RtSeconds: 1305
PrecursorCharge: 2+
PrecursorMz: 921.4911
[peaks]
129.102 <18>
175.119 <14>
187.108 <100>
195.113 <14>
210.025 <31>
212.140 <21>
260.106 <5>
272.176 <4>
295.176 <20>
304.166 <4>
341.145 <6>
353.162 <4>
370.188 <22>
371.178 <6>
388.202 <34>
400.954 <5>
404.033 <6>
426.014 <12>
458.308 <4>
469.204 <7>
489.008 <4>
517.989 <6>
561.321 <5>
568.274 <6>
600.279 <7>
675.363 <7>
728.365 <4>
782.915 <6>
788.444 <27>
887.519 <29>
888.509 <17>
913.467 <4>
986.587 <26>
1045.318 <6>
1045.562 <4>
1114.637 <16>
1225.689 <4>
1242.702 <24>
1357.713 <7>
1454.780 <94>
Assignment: KMQPDQQVVINCAIVR
Probability: 0.99
Alternative assignments: n/a
Modifications: none
Elemental formula: C78H136N24O23S2
Error: +1.4 ppm
Bond coverage: 12 of 15
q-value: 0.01
Protein: Vasodilator-stimulated phosphoprotein (VASP, P50552)
Organism: Homo sapiens
Matched peaks:
- 175.119: y1
- 260.106: MQ internal
- 341.145: QPD internal
- 370.188: b3-H2O
- 371.178: b3-NH3
- 388.202: b3
- 458.308: y4
- 469.204: QPDQ internal
- 561.321: y5
- 568.274: PDQQV internal
- 600.279: b5
- 675.363: y6
- 728.365: b13++
- 782.915: y14-H2O++
- 788.444: y7
- 887.519: y8
- 986.587: y9
- 1114.637: y10
- 1225.689: y11-NH3
- 1242.702: y11
- 1357.713: y12
- 1454.780: y13

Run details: The sample was obtained from Homo sapiens. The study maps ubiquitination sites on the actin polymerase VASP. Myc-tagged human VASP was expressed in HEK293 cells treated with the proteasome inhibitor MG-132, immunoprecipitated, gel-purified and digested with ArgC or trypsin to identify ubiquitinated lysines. Sample conditions: strain: HEK293; material: immunoprecipitated Myc-VASP gel band; genotype: overexpression of Myc-tagged human VASP; treatment: MG-132; dose: 10 µM; time: 1 h; extract: Myc immunoprecipitation. Digested with trypsin. MS/MS on Q Exactive HF, fragmentation by HCD.